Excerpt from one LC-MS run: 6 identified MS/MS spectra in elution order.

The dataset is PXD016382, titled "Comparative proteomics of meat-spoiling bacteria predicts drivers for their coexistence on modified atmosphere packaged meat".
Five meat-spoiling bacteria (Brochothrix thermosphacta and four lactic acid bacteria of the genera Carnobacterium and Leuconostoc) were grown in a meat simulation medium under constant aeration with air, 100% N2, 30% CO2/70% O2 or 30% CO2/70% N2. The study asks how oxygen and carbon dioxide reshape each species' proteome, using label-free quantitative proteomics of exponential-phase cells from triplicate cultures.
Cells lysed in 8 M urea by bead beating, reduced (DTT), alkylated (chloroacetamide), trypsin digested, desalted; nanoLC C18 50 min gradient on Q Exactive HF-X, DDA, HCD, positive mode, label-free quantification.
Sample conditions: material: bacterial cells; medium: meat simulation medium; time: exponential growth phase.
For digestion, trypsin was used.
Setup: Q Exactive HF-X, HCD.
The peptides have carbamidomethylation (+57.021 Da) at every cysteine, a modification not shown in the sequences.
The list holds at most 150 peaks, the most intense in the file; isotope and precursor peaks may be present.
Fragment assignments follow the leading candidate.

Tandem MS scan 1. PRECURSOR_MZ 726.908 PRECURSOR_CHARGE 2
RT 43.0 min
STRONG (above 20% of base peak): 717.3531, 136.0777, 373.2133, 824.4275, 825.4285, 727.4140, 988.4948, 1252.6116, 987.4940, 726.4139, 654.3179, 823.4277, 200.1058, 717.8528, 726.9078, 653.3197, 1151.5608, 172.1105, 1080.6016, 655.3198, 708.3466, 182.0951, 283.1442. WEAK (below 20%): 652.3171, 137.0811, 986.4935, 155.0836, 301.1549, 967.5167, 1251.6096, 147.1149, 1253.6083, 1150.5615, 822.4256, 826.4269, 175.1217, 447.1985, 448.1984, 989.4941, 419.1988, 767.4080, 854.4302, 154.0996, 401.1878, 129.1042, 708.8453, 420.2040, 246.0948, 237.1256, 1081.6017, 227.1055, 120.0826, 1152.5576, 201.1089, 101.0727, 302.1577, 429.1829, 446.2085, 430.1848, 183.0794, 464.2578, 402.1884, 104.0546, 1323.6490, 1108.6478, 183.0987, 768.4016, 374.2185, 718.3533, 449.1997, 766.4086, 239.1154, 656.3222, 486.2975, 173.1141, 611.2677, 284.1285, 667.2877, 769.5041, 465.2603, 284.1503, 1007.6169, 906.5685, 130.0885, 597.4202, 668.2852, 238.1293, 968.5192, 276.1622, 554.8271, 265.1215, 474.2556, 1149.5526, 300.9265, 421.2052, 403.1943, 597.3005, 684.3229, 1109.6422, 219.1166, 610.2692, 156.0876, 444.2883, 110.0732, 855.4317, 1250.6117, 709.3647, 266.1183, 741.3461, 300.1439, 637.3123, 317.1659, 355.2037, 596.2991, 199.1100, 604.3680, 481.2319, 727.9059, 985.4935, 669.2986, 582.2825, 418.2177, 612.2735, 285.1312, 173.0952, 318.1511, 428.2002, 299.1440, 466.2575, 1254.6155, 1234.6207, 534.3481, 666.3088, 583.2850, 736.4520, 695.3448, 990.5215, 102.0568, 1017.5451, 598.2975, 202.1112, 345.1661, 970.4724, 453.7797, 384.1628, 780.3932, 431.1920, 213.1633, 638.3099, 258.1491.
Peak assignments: y1 +K (147.1149) | y2 +E (276.1622) | y3 +P (373.2133) | y4 +I (486.2975) | y8²⁺ (453.7797) | y10 +TT (1108.6478) | y10²⁺ (554.8271) | y11²⁺ +V (604.3680) | b3 +GGM (246.0948) | b4 +V (345.1661) | b5 +T (446.2085) | b7 +TH (684.3229) | b8 +G (741.3461) | b9 +I (854.4302) | b10 +I (967.5167) | b11 +I (1080.6016) | y1-H2O (129.1042) | y1-NH3 (130.0885) | y2-H2O (258.1491) | y3-H2O (355.2037) | b5-H2O (428.2002) | b7-H2O (666.3088) | a4 (317.1659) | a5 (418.2177) | p²⁺ (726.9078) | imm(E) (102.0568) | imm(M) (104.0546) | imm(H) (110.0732) | y3 isotope (374.2185) | p²⁺ isotope (727.4140) | b9 isotope (855.4317) | b10 isotope (968.5192) | b11 isotope (1081.6017) | y10 isotope (1109.6422)
Candidates, best first:
* GGMVTTHGIIIPEK (confident, 99%)
Modifications: none; Explained intensity: 20%

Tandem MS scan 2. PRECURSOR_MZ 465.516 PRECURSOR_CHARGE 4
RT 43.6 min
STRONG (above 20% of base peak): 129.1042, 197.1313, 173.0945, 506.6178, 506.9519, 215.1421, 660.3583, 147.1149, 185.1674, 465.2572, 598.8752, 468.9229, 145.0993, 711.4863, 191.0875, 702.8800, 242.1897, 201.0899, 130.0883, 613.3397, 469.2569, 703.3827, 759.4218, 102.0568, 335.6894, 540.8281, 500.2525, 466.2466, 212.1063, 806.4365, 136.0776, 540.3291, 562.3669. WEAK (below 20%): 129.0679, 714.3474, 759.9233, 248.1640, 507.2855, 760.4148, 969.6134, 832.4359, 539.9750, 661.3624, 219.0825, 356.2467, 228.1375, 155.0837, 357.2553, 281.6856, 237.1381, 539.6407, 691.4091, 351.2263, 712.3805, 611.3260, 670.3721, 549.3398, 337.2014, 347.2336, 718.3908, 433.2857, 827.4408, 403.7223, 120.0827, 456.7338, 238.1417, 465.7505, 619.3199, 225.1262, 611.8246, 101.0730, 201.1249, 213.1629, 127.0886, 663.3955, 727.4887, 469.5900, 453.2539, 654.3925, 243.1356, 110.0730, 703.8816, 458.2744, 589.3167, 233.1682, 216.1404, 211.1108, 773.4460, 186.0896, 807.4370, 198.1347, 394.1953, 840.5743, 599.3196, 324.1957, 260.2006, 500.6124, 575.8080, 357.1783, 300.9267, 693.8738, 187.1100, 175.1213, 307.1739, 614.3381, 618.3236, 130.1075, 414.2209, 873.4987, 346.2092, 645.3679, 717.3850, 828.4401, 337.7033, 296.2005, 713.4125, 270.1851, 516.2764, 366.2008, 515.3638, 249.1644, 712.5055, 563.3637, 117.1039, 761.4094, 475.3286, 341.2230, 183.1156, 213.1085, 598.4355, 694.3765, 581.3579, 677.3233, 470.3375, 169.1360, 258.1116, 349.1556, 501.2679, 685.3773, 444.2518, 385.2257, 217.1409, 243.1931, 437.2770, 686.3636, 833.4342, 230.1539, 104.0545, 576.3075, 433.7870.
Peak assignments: y1 +K (147.1149) | y2 +T (248.1640) | y3 +V (347.2336) | y4 +K (475.3286) | y5 +S (562.3669) | y5²⁺ (281.6856) | y6 +E (691.4091) | y6²⁺ (346.2092) | y7 +D (806.4365) | y7²⁺ (403.7223) | y8²⁺ +V (453.2539) | y11²⁺ +RLD (645.3679) | y12²⁺ +D (702.8800) | y12³⁺ (468.9229) | y13²⁺ +I (759.4218) | y13³⁺ (506.6178) | y14³⁺ +V (539.6407) | b2 +EI (243.1356) | y1-H2O (129.1042) | y1-NH3 (130.0883) | y2-H2O (230.1539) | y6-H2O²⁺ (337.2014) | y8-H2O²⁺ (444.2518) | y12-H2O²⁺ (693.8738) | b2-H2O (225.1262) | b3-H2O (324.1957) | b4-H2O (437.2770) | a1 (102.0568) | a2 (215.1421) | int(IDR) (385.2257) | int(DRLD) (500.2525) | y1-H2O isotope (130.1075) | y2 isotope (249.1644) | y6-H2O²⁺ isotope (337.7033) | y12³⁺ isotope (469.2569) | y12³⁺ 2nd isotope (469.5900) | y13³⁺ isotope (506.9519) | y13³⁺ 2nd isotope (507.2855) | y14³⁺ isotope (539.9750) | y12-H2O²⁺ isotope (694.3765) | y12²⁺ isotope (703.3827) | y12²⁺ 2nd isotope (703.8816) | y13²⁺ isotope (759.9233) | y7 isotope (807.4370)
Candidates, best first:
* EIVIDRLDVDESKVTK (confident, 99%)
Modifications: none; Explained intensity: 37%; Species: Brochothrix thermosphacta

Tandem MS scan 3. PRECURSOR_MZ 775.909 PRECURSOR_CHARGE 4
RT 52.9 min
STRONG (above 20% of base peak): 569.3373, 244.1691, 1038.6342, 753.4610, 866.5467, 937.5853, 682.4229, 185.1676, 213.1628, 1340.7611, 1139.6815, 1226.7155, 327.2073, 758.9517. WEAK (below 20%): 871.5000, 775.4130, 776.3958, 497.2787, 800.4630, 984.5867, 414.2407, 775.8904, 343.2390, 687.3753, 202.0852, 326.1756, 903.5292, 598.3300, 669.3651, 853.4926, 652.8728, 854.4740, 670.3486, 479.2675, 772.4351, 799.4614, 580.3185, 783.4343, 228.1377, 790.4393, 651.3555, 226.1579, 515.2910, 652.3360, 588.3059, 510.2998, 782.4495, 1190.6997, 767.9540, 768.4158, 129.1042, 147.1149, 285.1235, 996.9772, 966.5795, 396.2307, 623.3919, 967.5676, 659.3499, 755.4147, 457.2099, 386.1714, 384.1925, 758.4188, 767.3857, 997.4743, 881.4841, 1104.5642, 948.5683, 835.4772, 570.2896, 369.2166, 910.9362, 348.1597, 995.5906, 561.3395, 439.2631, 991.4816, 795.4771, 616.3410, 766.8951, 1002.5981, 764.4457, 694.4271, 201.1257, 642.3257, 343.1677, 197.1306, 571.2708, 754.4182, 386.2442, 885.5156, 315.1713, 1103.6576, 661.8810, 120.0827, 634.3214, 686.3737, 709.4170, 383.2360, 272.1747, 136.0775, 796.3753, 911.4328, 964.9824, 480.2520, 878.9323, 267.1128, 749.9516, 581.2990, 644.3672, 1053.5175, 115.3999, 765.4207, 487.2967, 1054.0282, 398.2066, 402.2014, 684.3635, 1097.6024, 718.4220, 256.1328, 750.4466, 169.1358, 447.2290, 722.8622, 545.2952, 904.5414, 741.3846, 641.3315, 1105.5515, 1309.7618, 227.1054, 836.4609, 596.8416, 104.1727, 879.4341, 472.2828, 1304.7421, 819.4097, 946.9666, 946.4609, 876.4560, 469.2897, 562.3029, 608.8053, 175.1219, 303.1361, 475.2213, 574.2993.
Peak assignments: y1 +R (175.1219) | y7 (854.4740) | y10²⁺ +SM(+15.99)Q (608.8053) | y12²⁺ +LD (722.8622) | y13²⁺ +M(+15.99) (796.3753) | y15²⁺ +TQ (910.9362) | y16²⁺ +A (946.4609) | y17²⁺ +T (996.9772) | y18²⁺ +I (1053.5175) | y26³⁺ (991.4816) | b5²⁺ (315.1713) | b6 +G (686.3737) | b7 +L (799.4614) | b9 +PV (995.5906) | b14²⁺ (755.4147) | y7-H2O (836.4609) | y15-CH4SO²⁺ (878.9323) | y17-CH4SO²⁺ (964.9824) | b11-NH3²⁺ (596.8416) | y15-CH4SO²⁺ isotope (879.4341) | y15²⁺ isotope (911.4328) | y16²⁺ isotope (946.9666) | y17²⁺ isotope (997.4743) | y18²⁺ isotope (1054.0282)
Candidates, best first:
* KCNLLGLPVITATQM(+15.99)LDSM(+15.99)QNNPRPTR (fairly confident, 90%)
Modifications: oxidation on M15 and oxidation on M19; Explained intensity: 6%; Species: Brochothrix thermosphacta

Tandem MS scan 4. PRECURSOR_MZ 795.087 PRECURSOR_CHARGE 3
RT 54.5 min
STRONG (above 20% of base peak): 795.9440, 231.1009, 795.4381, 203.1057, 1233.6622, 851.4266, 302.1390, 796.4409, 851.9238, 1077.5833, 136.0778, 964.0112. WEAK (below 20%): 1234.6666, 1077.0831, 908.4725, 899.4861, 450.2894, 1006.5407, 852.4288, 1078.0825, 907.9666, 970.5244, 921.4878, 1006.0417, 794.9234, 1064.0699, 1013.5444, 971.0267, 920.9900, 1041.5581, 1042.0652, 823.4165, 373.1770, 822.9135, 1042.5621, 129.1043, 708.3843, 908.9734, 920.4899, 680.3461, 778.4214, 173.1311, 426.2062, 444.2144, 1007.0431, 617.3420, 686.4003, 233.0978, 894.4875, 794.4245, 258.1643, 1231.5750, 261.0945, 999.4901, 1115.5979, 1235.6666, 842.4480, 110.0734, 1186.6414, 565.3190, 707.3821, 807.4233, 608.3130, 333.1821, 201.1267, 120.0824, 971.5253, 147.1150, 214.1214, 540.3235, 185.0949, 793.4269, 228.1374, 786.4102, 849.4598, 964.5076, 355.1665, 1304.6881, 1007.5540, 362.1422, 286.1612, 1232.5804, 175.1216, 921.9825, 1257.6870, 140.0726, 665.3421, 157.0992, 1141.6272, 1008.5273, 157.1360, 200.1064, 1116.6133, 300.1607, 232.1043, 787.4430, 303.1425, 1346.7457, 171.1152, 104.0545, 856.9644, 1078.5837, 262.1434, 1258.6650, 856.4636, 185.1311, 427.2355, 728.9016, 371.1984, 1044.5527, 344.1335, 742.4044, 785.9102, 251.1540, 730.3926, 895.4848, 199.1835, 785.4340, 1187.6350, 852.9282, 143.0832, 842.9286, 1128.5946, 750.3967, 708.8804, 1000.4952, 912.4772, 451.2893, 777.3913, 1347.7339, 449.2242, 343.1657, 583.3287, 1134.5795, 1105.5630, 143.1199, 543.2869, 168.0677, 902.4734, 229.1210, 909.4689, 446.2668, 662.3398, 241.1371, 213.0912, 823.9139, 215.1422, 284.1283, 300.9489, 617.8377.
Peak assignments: y1 +K (147.1150) | y3 +FR (450.2894) | y4 +D (565.3190) | y5 +D (680.3461) | y6 +I (793.4269) | y7 +T (894.4875) | y10 +PEI (1233.6622) | y10²⁺ (617.3420) | y11 +L (1346.7457) | y12²⁺ +H (742.4044) | y14²⁺ +VE (856.4636) | y15²⁺ +E (920.9900) | y16²⁺ +V (970.5244) | y17²⁺ +A (1006.0417) | y18²⁺ +A (1041.5581) | y19²⁺ +A (1077.0831) | b2 +TE (231.1009) | b3 +A (302.1390) | b4 +A (373.1770) | b5 +A (444.2144) | b6 +V (543.2869) | y1-H2O (129.1043) | y5-H2O (662.3398) | y15-NH3²⁺ (912.4772) | b2-H2O (213.0912) | b3-H2O (284.1283) | b4-H2O (355.1665) | b5-H2O (426.2062) | a2 (203.1057) | int(AA) (143.0832) | int(AV-CO) (143.1199) | int(AV) (171.1152) | int(VE-CO) (201.1267) | int(AAA) (214.1214) | int(IT) (215.1422) | int(VE) (229.1210) | int(HL) (251.1540) | int(AVE) (300.1607) | int(EAAA) (343.1657) | int(AAVE) (371.1984) | imm(H) (110.0734) | imm(F) (120.0824) | b2 isotope (232.1043) | b3 isotope (303.1425) | y3 isotope (451.2893) | y14²⁺ isotope (856.9644) | y7 isotope (895.4848) | y15²⁺ isotope (921.4878) | y15²⁺ 2nd isotope (921.9825) | y16²⁺ isotope (971.0267) | y16²⁺ 2nd isotope (971.5253) | y17²⁺ isotope (1006.5407) | y17²⁺ 2nd isotope (1007.0431) | y18²⁺ isotope (1042.0652) | y18²⁺ 2nd isotope (1042.5621) | y19²⁺ isotope (1077.5833) | y19²⁺ 2nd isotope (1078.0825) | y19²⁺ 3rd isotope (1078.5837) | y10 isotope (1234.6666) | y10 2nd isotope (1235.6666)
Candidates, best first:
* TEAAAVEVEHLPEITIDDFRK (confident, 99%)
Modifications: none; Explained intensity: 43%; Species: Brochothrix thermosphacta

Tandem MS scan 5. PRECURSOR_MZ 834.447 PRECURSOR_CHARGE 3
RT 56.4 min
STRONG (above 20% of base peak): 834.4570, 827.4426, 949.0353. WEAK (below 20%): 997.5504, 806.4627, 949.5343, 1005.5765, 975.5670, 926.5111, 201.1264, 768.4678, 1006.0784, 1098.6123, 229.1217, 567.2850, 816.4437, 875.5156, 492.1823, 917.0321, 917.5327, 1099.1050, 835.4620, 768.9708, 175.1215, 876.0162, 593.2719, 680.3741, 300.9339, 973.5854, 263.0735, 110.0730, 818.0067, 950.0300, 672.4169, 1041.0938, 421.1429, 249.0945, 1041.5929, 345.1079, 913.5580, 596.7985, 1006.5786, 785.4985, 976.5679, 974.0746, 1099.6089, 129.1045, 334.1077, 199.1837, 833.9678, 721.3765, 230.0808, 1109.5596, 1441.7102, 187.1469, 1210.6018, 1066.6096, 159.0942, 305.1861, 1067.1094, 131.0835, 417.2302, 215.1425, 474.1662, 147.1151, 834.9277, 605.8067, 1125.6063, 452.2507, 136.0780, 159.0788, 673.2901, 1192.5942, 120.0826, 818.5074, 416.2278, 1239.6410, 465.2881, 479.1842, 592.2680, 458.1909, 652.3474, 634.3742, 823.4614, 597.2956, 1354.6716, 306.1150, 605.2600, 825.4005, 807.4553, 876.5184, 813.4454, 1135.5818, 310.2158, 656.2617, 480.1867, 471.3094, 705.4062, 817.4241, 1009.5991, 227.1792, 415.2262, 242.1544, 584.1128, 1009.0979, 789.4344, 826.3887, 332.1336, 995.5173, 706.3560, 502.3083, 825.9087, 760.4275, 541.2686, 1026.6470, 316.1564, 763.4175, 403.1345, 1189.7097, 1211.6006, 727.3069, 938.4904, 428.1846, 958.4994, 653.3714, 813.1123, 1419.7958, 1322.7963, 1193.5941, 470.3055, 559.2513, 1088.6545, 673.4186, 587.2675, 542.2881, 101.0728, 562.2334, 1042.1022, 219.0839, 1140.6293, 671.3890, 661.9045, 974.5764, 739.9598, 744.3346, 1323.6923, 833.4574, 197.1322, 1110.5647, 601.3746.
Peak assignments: y1 +R (175.1215) | y4 +LVD (502.3083) | y5 +V (601.3746) | y6 +A (672.4169) | y7 +L (785.4985) | y8 +Q (913.5580) | y9 +I (1026.6470) | y12 +PAQ (1322.7963) | y12²⁺ (661.9045) | y13²⁺ +R (739.9598) | y14²⁺ +G (768.4678) | y15²⁺ +V (818.0067) | y16²⁺ +D (875.5156) | y17²⁺ +M(+15.99) (949.0353) | y18²⁺ +I (1005.5765) | y19²⁺ +A (1041.0938) | y20²⁺ +D (1098.6123) | b2 +SA (159.0788) | b3 +M(+15.99) (306.1150) | b4 +D (421.1429) | b5 +A (492.1823) | y17-CH4SO²⁺ (917.0321) | y19-CH4SO²⁺ (1009.0979) | y20-CH4SO²⁺ (1066.6096) | b4-H2O (403.1345) | b5-CH4SO (428.1846) | b5-H2O (474.1662) | b6-CH4SO (541.2686) | a2 (131.0835) | p-CH4SO³⁺ (813.1123) | imm(Q) (101.0728) | y6 isotope (673.4186) | y14²⁺ isotope (768.9708) | p-CH4SO³⁺ isotope (813.4454) | y15²⁺ isotope (818.5074) | y16²⁺ isotope (876.0162) | y16²⁺ 2nd isotope (876.5184) | y17-CH4SO²⁺ isotope (917.5327) | y17²⁺ isotope (949.5343) | y17²⁺ 2nd isotope (950.0300) | y18²⁺ isotope (1006.0784) | y18²⁺ 2nd isotope (1006.5786) | y19-CH4SO²⁺ isotope (1009.5991) | y19²⁺ isotope (1041.5929) | y19²⁺ 2nd isotope (1042.1022) | y20-CH4SO²⁺ isotope (1067.1094) | y20²⁺ isotope (1099.1050) | y20²⁺ 2nd isotope (1099.6089)
Candidates, best first:
* SAM(+15.99)DAIM(+15.99)DVGRPAQIQLAVLVDR (confident, 99%)
Modifications: oxidation on M3 and oxidation on M7; Explained intensity: 34%; Species: Brochothrix thermosphacta
Looks chimeric with: DLSDNQAVFIDFSAK, 2+, precursor 835.42. Ions: y1 (147.1151) | b2 (229.1217) | y3 (305.1861) | b3 (316.1564) | y5 (567.2850) | b6 (673.2901) | y6 (680.3741) | y7 (827.4426) | y8 (926.5111) | y9 (997.5504) | y10 (1125.6063) | y13 (1441.7102)

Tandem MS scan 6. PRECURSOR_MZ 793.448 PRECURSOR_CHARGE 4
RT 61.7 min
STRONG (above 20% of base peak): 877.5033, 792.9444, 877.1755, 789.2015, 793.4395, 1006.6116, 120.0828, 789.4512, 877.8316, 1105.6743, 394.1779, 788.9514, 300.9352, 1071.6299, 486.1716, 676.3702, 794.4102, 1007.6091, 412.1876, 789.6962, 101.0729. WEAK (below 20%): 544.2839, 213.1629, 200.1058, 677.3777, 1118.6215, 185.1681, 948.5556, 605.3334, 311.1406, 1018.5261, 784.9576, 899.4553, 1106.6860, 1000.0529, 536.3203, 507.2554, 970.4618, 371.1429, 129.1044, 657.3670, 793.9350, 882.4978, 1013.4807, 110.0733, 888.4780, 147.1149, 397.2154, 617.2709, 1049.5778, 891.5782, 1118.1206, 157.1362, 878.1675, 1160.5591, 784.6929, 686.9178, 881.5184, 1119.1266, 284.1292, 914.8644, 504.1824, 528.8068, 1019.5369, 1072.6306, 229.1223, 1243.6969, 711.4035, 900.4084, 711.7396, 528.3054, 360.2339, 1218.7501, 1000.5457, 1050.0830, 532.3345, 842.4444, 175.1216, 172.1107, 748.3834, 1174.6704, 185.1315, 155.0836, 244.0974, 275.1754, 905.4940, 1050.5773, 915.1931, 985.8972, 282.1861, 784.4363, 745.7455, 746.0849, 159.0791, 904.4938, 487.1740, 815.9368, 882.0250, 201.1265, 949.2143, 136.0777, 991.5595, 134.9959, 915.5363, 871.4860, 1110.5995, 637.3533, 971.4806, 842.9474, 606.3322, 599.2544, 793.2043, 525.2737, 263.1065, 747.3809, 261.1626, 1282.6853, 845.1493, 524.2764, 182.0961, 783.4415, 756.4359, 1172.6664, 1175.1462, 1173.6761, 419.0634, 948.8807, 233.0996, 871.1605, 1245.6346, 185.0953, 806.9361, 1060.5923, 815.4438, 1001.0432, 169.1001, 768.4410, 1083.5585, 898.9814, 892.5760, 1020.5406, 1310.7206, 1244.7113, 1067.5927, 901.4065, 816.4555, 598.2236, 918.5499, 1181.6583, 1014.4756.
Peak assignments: y1 +R (175.1216) | y10 (1071.6299) | y10²⁺ (536.3203) | y11 +T (1172.6664) | y12 +A (1243.6969) | y20²⁺ (1049.5778) | y21²⁺ +H (1118.1206) | y21³⁺ (745.7455) | y22²⁺ +L (1174.6704) | y22³⁺ (783.4415) | y25³⁺ +PAI (877.1755) | y26³⁺ +L (914.8644) | y27³⁺ +T (948.5556) | b2 +QA (200.1058) | b15²⁺ (815.9368) | b19²⁺ (1000.0529) | b2-H2O (182.0961) | b3-NH3 (311.1406) | b4-NH3 (412.1876) | b5-NH3 (525.2737) | b9-H2O (918.5499) | b10-H2O²⁺ (528.3054) | b10-NH3²⁺ (528.8068) | b15-H2O²⁺ (806.9361) | b16-H2O²⁺ (842.4444) | b17-H2O²⁺ (898.9814) | b19-NH3²⁺ (991.5595) | a1 (101.0729) | a2 (172.1107) | p-H2O⁴⁺ (788.9514) | p-NH3⁴⁺ (789.2015) | int(LPA) (282.1861) | int(PAILH) (532.3345) | imm(H) (110.0733) | y21³⁺ isotope (746.0849) | b16-H2O²⁺ isotope (842.9474) | y25³⁺ isotope (877.5033) | y25³⁺ 2nd isotope (877.8316) | y25³⁺ 3rd isotope (878.1675) | y26³⁺ isotope (915.1931) | b19²⁺ isotope (1000.5457) | b19²⁺ 2nd isotope (1001.0432) | y20²⁺ isotope (1050.0830) | y20²⁺ 2nd isotope (1050.5773) | y10 isotope (1072.6306) | y21²⁺ isotope (1118.6215) | y21²⁺ 2nd isotope (1119.1266) | y11 isotope (1173.6761)
Candidates, best first:
* QAQTLPAILHVDEVDALLATPDKTTALGLR (fairly confident, 90%)
Modifications: none; Explained intensity: 36%
Looks chimeric with: GKDFDLAPTIGELNDIATESLR, 3+, precursor 792.42. Ions: y5 (605.3334) | y6 (676.3702) | b7 (747.3809) | y7 (789.4512) | y9 (1018.5261)